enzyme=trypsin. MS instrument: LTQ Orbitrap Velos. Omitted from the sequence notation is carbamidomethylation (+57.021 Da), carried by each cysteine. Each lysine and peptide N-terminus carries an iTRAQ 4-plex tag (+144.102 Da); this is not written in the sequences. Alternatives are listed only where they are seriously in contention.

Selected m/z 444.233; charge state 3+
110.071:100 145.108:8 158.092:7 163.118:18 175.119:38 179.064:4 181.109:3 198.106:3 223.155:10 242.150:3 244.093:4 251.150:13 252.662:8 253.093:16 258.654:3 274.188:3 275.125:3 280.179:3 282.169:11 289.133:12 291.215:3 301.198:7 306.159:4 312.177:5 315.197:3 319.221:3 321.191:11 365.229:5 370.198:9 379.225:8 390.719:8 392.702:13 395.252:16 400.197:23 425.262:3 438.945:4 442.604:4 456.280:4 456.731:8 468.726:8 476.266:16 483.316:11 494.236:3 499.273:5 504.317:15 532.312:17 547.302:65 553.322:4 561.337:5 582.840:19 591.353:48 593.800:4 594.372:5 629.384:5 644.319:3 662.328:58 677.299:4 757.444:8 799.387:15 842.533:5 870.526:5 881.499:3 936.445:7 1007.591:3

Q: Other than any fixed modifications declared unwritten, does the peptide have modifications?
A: No reportable modification.

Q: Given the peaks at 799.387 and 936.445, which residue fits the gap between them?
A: The spacing comes out at 137.058. That corresponds to histidine (H), residue mass 137.059.

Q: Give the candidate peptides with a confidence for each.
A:
#1 HLHHDAGIMR | 99%

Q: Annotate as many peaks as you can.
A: 175.12 (y1); 306.16 (y2); 476.27 (y4); 547.30 (y5); 662.33 (y6); 799.39 (y7); 400.20 (y7++); 936.45 (y8); 468.73 (y8++); 282.17 (b1); 395.25 (b2); 532.31 (b3); 392.70 (b5++); 456.73 (b7++); 158.09 (y1-NH3); 289.13 (y2-NH3); 644.32 (y6-H2O); 504.32 (a3); 223.16 (internal LH-CO); 242.15 (internal AGI); 244.09 (internal DAG); 251.15 (internal LH); 253.09 (internal HD); 275.13 (internal HH); 110.07 (imm. H); 145.11 (intact tag)

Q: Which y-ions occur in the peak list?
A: y1, y2, y4, y5, y6, y7 and y8.

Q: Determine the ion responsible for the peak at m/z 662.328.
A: m/z 662.328 corresponds to y6, i.e. the last 6 residues (DAGIMR), charge 1+.

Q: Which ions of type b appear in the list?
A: b1, b2, b3, b5 and b7.